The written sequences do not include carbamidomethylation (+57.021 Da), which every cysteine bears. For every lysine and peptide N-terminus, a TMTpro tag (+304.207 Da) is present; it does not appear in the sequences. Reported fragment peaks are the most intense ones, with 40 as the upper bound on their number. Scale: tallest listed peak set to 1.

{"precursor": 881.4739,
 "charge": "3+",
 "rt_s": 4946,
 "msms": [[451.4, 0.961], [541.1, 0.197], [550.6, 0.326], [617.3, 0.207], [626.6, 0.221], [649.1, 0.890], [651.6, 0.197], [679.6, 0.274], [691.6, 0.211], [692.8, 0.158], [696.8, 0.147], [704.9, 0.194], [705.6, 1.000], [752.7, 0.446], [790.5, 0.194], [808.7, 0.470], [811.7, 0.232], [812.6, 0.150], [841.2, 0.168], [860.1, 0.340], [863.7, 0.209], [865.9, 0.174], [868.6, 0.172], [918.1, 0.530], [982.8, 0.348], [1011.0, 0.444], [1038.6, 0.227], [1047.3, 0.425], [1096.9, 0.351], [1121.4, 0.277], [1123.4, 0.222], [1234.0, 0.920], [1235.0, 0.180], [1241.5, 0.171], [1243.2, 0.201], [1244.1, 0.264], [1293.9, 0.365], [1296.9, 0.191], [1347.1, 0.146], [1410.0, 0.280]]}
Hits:
  ALHGPWNTDLPDNVEEVK (secure, 99%)
Modified residues: only the fixed ones
Chemical formula: C106[13C]14H186N26[15N]4O36
Matched intensity: 65%
Bond coverage: 10 of 17
Organism: Homo sapiens
Peaks accounted for:
451.4 → y1
550.6 → y2
679.6 → y3
808.7 → y4
1234.0 → y8
1347.1 → y9
626.6 → b3
541.1 → b7²⁺
1296.9 → b9
649.1 → b9²⁺
1410.0 → b10
705.6 → b10²⁺
811.7 → b12²⁺
868.6 → b13²⁺
918.1 → b14²⁺
982.8 → b15²⁺
1047.3 → b16²⁺
1096.9 → b17²⁺
790.5 → y4-H2O
696.8 → b10-H2O²⁺
1235.0 → y8 isotope

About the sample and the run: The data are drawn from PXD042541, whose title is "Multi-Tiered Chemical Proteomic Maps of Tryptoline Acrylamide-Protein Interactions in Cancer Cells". organism=Homo sapiens. The sample: strain: Ramos; material: cells. Proteins were proteolysed with trypsin. The experiment used CID for fragmentation. The fragment scans are low resolution (about ±0.5 m/z).